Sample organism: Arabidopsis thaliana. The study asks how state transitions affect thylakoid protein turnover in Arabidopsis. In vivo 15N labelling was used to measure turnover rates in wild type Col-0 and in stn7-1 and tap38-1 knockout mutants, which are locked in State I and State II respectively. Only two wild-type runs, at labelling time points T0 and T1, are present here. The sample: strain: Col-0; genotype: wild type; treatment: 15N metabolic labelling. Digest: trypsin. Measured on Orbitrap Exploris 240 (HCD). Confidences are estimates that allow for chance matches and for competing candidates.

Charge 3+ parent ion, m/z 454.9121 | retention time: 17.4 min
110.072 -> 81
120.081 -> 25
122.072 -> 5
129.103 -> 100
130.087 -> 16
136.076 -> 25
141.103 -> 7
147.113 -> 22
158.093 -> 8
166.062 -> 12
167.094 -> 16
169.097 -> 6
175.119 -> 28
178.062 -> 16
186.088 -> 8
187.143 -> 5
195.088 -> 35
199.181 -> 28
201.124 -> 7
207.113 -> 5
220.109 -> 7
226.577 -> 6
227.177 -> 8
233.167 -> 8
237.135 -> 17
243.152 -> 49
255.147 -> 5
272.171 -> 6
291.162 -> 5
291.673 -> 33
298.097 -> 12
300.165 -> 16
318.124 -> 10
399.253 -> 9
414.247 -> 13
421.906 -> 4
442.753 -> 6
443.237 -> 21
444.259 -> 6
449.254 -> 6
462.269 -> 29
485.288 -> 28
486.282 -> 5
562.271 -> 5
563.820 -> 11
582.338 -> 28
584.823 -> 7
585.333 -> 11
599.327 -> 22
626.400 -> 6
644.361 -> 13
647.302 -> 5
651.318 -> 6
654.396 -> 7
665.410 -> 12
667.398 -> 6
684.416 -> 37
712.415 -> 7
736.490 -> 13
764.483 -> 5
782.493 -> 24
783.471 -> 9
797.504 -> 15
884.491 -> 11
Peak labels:
m/z 175.119: y1
m/z 462.269: y4
m/z 599.327: y5
m/z 300.165: y5²⁺
m/z 712.415: y6
m/z 884.491: y8
m/z 442.753: y8²⁺
m/z 584.823: y12²⁺
m/z 195.088: b2
m/z 651.318: b8
m/z 158.093: y1-NH3
m/z 444.259: y4-H2O
m/z 291.162: y5-H2O²⁺
m/z 644.361: y13-H2O²⁺
m/z 562.271: b7-H2O
m/z 167.094: a2
m/z 186.088: int(GGA)
m/z 110.072: imm H
Shortlist:
1. GHGGAVTALHSVTR 90%
Chemical formula: C57H95N21O18; Theoretical neutral mass: 1361.7164 Da; Error: -1.4 ppm; Explained intensity: 30%; Order not fixed by the main ion series: G1-H2, G3-V6, T7-A8, S11-T13